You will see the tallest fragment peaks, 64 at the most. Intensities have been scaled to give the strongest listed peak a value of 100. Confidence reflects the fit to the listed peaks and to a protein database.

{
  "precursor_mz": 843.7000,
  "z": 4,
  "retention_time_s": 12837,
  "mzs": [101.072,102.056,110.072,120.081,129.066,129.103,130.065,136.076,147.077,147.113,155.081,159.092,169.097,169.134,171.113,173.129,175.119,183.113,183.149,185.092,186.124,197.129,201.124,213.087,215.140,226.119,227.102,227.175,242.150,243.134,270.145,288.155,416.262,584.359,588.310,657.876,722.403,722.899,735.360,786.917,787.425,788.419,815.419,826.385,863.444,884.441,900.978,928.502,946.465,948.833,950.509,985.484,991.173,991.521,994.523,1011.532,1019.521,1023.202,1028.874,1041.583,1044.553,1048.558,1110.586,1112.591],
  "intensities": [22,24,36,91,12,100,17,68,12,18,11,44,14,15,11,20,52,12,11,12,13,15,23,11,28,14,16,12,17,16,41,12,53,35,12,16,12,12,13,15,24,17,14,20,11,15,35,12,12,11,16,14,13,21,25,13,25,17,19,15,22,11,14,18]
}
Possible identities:
1) SSILEERILGADTSVDLEETGRVLSIGDGIAR	highly likely
Chemical formula: C142H243N41O53; Share of listed intensity explained: 33%; Bond coverage: 15 of 31; Taxon: Homo sapiens; Observed mass: 3370.771 Da; Residues whose order the peaks leave open: S1-I3, E5-R7, G10-D12, T13-S14, D16-L17, T20-L24, S25-I26, G27-D28, G29-A31
Peak labels: 175.119 -> y1 | 416.262 -> y4 | 588.310 -> y6 | 788.419 -> y8 | 657.876 -> y13^2+ | 722.403 -> y14^2+ | 786.917 -> y15^2+ | 900.978 -> y17^2+ | 950.509 -> y18^2+ | 1044.553 -> y20^2+ | 991.173 -> y28^3+ | 1028.874 -> y29^3+ | 288.155 -> b3 | 815.419 -> b7 | 928.502 -> b8 | 1041.583 -> b9 | 270.145 -> b3-H2O | 147.077 -> a2 | 787.425 -> a7 | 242.150 -> internal-LGA | 102.056 -> E immonium | 722.899 -> y14^2+ M+1

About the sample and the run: The sample analysed here came from Homo sapiens. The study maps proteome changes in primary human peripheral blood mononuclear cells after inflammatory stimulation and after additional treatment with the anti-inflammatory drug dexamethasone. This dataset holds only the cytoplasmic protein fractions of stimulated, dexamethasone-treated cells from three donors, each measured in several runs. Experimental condition: material: peripheral blood mononuclear cells; treatment: inflammatory stimulation plus dexamethasone; extract: cytoplasmic proteins. Fragmentation: HCD.